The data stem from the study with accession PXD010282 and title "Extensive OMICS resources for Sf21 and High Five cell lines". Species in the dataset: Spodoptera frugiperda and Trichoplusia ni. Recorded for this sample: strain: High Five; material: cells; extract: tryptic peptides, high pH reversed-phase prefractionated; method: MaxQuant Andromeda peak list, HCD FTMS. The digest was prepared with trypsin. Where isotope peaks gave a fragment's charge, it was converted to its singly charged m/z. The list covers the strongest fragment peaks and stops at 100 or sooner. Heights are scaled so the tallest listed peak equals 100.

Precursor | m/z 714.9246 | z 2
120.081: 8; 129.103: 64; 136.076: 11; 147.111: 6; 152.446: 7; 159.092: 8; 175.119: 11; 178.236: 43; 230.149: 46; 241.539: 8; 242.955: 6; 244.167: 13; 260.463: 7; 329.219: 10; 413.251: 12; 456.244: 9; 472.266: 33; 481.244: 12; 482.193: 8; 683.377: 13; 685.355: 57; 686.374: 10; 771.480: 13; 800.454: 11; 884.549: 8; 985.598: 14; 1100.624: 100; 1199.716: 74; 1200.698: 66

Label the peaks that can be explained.
- y1, 175.119
- y6, 771.480
- y7, 884.549
- y8, 985.598
- y9, 1100.624
- y10, 1199.716
- b2, 230.149
- b3, 329.219

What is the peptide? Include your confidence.
TKVDTLQELLLR
Assignment confidence: very high

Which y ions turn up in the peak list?
y1, y6, y7, y8, y9 and y10.

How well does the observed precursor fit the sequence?
The mass error is -0.1 ppm, as the calculated m/z is 714.9247.

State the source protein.
Uncharacterized protein LOC113503151 (LOC113503151, A0A7E5WKX5, Trichoplusia ni), residues 560 to 571.

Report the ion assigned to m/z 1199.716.
mz=1199.716; ion=y10; description=the last 10 residues (VDTLQELLLR), charge 1+